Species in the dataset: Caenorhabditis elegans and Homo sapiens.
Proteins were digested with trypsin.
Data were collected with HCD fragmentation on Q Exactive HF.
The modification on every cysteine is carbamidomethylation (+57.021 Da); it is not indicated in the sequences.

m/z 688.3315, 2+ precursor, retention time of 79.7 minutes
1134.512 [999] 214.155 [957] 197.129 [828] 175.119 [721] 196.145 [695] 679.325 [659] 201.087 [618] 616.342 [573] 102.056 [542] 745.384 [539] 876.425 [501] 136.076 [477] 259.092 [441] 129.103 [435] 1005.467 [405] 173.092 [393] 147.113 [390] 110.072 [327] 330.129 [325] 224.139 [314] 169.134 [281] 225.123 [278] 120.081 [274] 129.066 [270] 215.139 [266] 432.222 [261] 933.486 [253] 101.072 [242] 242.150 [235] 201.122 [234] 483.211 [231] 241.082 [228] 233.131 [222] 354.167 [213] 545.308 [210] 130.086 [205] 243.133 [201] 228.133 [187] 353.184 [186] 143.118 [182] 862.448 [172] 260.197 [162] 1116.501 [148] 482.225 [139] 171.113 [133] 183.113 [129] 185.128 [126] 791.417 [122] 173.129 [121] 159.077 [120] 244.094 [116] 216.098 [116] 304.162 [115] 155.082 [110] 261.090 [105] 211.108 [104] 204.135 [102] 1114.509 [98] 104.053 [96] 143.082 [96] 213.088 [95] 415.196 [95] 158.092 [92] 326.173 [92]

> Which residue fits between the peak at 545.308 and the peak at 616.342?
Here the gap is 71.034, a match for alanine (A) with its residue mass of 71.037.

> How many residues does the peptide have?
Its length is 11 residues.

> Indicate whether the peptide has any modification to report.
Negative.

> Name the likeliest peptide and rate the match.
QIEEMEALQER (99%)

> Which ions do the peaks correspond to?
175.119 y1
304.162 y2
432.222 y3
545.308 y4
616.342 y5
745.384 y6
876.425 y7
1005.467 y8
1134.512 y9
242.150 b2
158.092 y1-NH3
415.196 y3-NH3
1116.501 y9-H2O
224.139 b2-H2O
225.123 b2-NH3
353.184 b3-H2O
354.167 b3-NH3
482.225 b4-H2O
483.211 b4-NH3
101.072 a1
214.155 a2
679.325 parent-H2O(2+)
173.092 internal-EA-CO
185.128 internal-AL
201.087 internal-EA
215.139 internal-IE-CO
241.082 internal-EE-H2O
243.133 internal-IE
259.092 internal-EE
261.090 internal-EM
102.056 E immonium
104.053 M immonium

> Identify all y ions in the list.
y1, y2, y3, y4, y5, y6, y7, y8 and y9.